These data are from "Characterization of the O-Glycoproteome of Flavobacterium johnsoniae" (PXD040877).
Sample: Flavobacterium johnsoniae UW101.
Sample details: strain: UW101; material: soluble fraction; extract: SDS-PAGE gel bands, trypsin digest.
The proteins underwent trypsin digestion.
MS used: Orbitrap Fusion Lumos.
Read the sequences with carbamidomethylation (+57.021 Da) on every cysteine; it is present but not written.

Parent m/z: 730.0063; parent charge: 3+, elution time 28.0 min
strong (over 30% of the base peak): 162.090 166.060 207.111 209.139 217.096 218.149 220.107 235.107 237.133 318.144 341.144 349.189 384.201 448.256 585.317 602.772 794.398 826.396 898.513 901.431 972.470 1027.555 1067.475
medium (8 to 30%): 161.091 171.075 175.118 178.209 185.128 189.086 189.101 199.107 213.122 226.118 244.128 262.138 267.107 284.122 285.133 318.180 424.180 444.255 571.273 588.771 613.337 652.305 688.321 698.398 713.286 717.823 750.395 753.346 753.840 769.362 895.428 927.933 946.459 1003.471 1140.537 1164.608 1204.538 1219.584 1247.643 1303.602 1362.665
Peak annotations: 207.111 -> a2, 217.096 -> b2-H2O, 218.149 -> y2, 235.107 -> b2, 318.144 -> b3-H2O, 341.144 -> internal PQD, 349.189 -> y3, 448.256 -> y4, 585.317 -> y5, 698.398 -> y6, 769.362 -> y13-NH3 2+, 794.398 -> y14-CH4SO 2+, 826.396 -> y14 2+, 898.513 -> y8, 1027.555 -> y9, 1164.608 -> y10, 1247.643 -> y11-CH4SO
First choice: FSTSNPQDM[Oxidation]HESILHVMAK
Estimated confidence: 99%
Could also be: n/a
Mods: oxidation on M9 | Elemental formula: C93H146N26O31S2 | Precursor mass error: -5.4 ppm | Share of listed intensity explained: 41% | Protein match: tRNA-2-methylthio-N(6)-dimethylallyladenosine synthase (miaB, A5FIU2) | Protein positions: 270-288 | Organism: Flavobacterium johnsoniae | Measured neutral mass: 2186.997 Da